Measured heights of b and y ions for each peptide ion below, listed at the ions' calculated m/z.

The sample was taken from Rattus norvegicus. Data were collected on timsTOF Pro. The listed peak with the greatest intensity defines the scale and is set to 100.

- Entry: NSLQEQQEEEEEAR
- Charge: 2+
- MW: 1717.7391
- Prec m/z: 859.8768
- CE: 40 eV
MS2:
202.082 : 46 "b2"
246.156 : 16 "y2"
315.166 : 52 "b3"
375.199 : 33 "y3"
443.225 : 44 "b4"
504.241 : 57 "y4"
572.267 : 100 "b5"
633.284 : 56 "y5"
700.326 : 44 "b6"
762.326 : 74 "y6"
828.385 : 59 "b7"
891.369 : 57 "y7"
957.427 : 33 "b8"
1019.428 : 54 "y8"
1086.470 : 26 "b9"
1147.486 : 33 "y9"
1215.512 : 5 "b10"
1276.529 : 22 "y10"
1404.587 : 24 "y11"
1473.598 : 21 "b12"
1517.671 : 13 "y12"

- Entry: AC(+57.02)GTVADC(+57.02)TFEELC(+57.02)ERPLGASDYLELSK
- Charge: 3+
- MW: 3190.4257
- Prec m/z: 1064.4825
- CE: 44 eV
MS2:
390.144 : 63 "b4"
489.213 : 50 "b5"
560.250 : 48 "b6"
724.891 : 85 "y13²⁺"
835.307 : 52 "b8"
950.387 : 60 "b16²⁺"
990.491 : 100 "y17²⁺"
1055.012 : 89 "y18²⁺"
1195.620 : 83 "y11"
1352.117 : 96 "y23²⁺"

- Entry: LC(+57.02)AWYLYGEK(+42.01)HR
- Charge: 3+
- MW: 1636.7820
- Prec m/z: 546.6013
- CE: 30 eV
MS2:
312.178 : 17 "y2"
345.159 : 40 "b3"
416.209 : 100 "y6²⁺"
472.751 : 48 "y7²⁺"
531.238 : 24 "b4"
554.283 : 53 "y8²⁺"
611.326 : 40 "y4"
647.322 : 50 "y9²⁺"
668.347 : 60 "y5"
682.841 : 68 "y10²⁺"
694.302 : 38 "b5"
762.856 : 54 "y11²⁺"
831.411 : 57 "y6"
944.495 : 51 "y7"
1107.558 : 28 "y8"
1293.637 : 14 "y9"

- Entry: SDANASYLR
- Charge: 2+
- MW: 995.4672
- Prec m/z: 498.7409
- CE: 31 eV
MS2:
274.103 : 49 "b3"
388.146 : 37 "b4"
451.266 : 23 "y3"
459.183 : 14 "b5"
538.298 : 42 "y4"
609.336 : 66 "y5"
723.378 : 64 "y6"
794.416 : 100 "y7"
909.442 : 22 "y8"

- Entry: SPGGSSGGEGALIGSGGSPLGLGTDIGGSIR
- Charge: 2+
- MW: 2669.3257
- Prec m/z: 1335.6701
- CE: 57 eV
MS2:
844.343 : 41 "b11"
875.458 : 43 "y9"
957.427 : 27 "b12"
1045.564 : 38 "y11"
1070.511 : 100 "b13"
1127.533 : 50 "b14"
1255.700 : 10 "y13"
1342.733 : 41 "y14"

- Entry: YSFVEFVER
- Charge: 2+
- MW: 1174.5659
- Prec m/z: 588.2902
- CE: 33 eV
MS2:
251.103 : 29 "b2"
398.171 : 32 "b3"
403.230 : 8 "y3"
550.298 : 14 "y4"
679.341 : 100 "y5"
778.409 : 33 "y6"
925.478 : 35 "y7"
1012.510 : 24 "y8"

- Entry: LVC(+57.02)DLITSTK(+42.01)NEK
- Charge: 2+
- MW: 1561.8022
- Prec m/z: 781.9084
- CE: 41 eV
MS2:
276.155 : 73 "y2"
390.198 : 53 "y3"
488.217 : 100 "b4"
560.304 : 44 "y4"
601.301 : 41 "b5"
661.352 : 78 "y5"
714.385 : 56 "b6"
748.384 : 36 "y6"
815.433 : 57 "b7"
849.431 : 83 "y7"
902.465 : 8 "b8"
962.515 : 68 "y8"
1075.599 : 47 "y9"
1190.626 : 66 "y10"
1350.657 : 18 "y11"

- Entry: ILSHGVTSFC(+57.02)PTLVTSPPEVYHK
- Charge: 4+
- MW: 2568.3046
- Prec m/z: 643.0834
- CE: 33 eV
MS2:
284.172 : 27 "y2"
435.229 : 100 "y7²⁺"
447.235 : 12 "y3"
471.756 : 38 "b9²⁺"
607.356 : 38 "b6"
675.346 : 29 "y5"
685.869 : 44 "y12²⁺"
708.404 : 25 "b7"
734.396 : 61 "y13²⁺"
772.399 : 47 "y6"
795.436 : 27 "b8"
869.452 : 22 "y7"
942.504 : 34 "b9"
956.484 : 23 "y8"
981.985 : 57 "y17²⁺"
1012.512 : 27 "b19²⁺"
1057.531 : 57 "y9"
1102.535 : 39 "b10"
1156.600 : 32 "y10"
1269.684 : 11 "y11"

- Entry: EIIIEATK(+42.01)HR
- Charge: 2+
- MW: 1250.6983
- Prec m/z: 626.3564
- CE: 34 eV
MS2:
243.134 : 50 "b2"
312.178 : 47 "y2"
356.218 : 81 "b3"
482.283 : 53 "y3"
583.331 : 29 "y4"
598.345 : 22 "b5"
654.368 : 55 "y5"
669.382 : 28 "b6"
783.411 : 100 "y6"
896.495 : 68 "y7"
940.535 : 20 "b8"
1009.579 : 61 "y8"
1122.663 : 20 "y9"